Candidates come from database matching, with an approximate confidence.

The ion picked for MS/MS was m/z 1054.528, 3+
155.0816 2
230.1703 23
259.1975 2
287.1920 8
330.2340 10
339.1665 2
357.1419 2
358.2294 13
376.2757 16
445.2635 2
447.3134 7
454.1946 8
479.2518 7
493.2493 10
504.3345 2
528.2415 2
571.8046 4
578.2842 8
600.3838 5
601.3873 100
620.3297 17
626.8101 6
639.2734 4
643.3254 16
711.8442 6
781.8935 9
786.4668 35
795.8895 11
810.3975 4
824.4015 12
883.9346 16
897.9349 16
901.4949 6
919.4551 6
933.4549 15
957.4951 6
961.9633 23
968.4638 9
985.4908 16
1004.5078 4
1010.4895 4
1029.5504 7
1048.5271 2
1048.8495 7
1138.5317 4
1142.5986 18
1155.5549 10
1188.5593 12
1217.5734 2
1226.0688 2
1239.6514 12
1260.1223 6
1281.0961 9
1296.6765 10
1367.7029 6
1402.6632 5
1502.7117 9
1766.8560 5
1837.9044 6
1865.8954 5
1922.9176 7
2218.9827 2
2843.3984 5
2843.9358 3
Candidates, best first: {"[TMT6plex]-GAP[Oxidation]GDRGEP[Oxidation]GPP[Oxidation]GPAGFAGPP[Oxidation]GADGQPGAK[TMT6plex]": "70%"}
Neutral mass: 3160.562 Da
Peak labels:
  376.2757 y1
  447.3134 y2
  504.3345 y3
  601.3873 y4
  786.4668 y6
  901.4949 y7
  1029.5504 y9
  1142.5986 y10
  571.8046 y10 2+
  1239.6514 y11
  620.3297 y11 2+
  1296.6765 y12
  1367.7029 y13
  1260.1223 y25 2+
  287.1920 b1
  358.2294 b2
  643.3254 b5
  985.4908 b8
  493.2493 b8 2+
  1155.5549 b10
  578.2842 b10 2+
  626.8101 b11 2+
  711.8442 b13 2+
  795.8895 b15 2+
  824.4015 b16 2+
  897.9349 b17 2+
  1865.8954 b18
  933.4549 b18 2+
  1922.9176 b19
  961.9633 b19 2+
  1010.4895 b20 2+
  1188.5593 b24 2+
  1281.0961 b26 2+
  968.4638 b8-NH3
  1138.5317 b10-NH3
  1502.7117 b14-NH3
  259.1975 a1
  330.2340 a2
  957.4951 a8
  1837.9044 a18
  1048.5271 p-H2O 3+
  1048.8495 p-NH3 3+
  155.0816 GP internal
  339.1665 P[Oxidation]GPA internal
  357.1419 AP[Oxidation]GD internal
  454.1946 PP[Oxidation]GAD internal
  230.1703 intact tag

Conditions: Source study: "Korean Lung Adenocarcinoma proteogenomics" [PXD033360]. The sample material stems from Homo sapiens. The proteins underwent trypsin digestion. The fragmentation method was HCD, and the measurements were made on Q Exactive.